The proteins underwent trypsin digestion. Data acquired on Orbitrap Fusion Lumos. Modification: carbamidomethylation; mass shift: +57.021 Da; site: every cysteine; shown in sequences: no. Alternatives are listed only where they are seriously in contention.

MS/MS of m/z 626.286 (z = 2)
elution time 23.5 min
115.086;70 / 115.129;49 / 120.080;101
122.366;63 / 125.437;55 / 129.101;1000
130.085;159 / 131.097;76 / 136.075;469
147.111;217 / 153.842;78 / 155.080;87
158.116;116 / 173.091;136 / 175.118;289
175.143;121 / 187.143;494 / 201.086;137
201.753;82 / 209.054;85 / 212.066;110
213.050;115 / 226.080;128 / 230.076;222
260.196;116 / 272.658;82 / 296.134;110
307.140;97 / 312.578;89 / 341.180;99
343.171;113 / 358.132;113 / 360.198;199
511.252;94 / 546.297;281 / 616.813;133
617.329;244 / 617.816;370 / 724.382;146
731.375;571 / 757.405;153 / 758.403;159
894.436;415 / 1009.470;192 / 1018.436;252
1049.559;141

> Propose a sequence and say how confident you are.
1. DNQYNASVANR 99%

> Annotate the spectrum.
[(731.38, "y7"), (136.08, "imm(Y)"), (894.44, "y8"), (175.12, "y1"), (546.30, "y5"), (617.33, "y6"), (230.08, "b2"), (360.20, "y3"), (213.05, "b2-NH3"), (358.13, "b3"), (343.17, "y3-NH3"), (212.07, "b2-H2O")]

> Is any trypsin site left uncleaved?
None.

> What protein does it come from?
ATP synthase subunit delta (atpH, A5FL33), residues 157 to 167.

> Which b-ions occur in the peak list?
b2 and b3.

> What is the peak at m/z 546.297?
That peak, m/z 546.297, is y5: the last 5 residues (SVANR), charge 1+.